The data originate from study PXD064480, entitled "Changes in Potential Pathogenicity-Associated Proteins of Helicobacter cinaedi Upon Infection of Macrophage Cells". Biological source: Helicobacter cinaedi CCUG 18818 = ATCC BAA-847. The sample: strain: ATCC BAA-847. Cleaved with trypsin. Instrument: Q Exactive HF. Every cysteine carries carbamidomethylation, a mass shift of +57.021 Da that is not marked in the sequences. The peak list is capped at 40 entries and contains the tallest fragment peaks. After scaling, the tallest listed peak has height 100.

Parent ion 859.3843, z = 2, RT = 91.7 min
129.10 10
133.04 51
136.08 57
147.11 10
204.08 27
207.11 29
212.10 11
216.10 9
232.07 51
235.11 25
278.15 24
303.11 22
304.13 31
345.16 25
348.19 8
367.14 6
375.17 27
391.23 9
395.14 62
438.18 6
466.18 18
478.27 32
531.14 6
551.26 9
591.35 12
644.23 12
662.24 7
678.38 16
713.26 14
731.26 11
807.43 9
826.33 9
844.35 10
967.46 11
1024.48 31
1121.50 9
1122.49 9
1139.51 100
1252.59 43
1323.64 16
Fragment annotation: {"1139.51": "y10", "395.14": "b3", "136.08": "immonium Y", "133.04": "immonium C(cam)", "232.07": "internal AC", "1252.59": "y11", "478.27": "y4", "1024.48": "y9", "207.11": "a2", "204.08": "internal AC-CO", "235.11": "b2", "345.16": "internal CAL", "278.15": "y2", "303.11": "internal ACA", "466.18": "b4", "678.38": "y6", "1323.64": "y12", "591.35": "y5", "967.46": "y8", "147.11": "y1", "129.10": "y1-H2O", "1122.49": "y10-NH3", "391.23": "y3", "807.43": "y7", "1121.50": "y10-H2O", "438.18": "a4", "367.14": "a3"}
Best candidate: YACALN(+0.98)GCESLSIMK
Estimated probability: 99%
Molecular formula: C71H116N18O25S3 | Precursor mass error: +1.1 ppm | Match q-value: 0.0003 | Protein: Adenylosuccinate synthetase (purA, A0AAI8MQT1) | Species: Helicobacter cinaedi | Neutral mass: 1716.754 Da | Residues whose order the peaks leave open: Y1-A2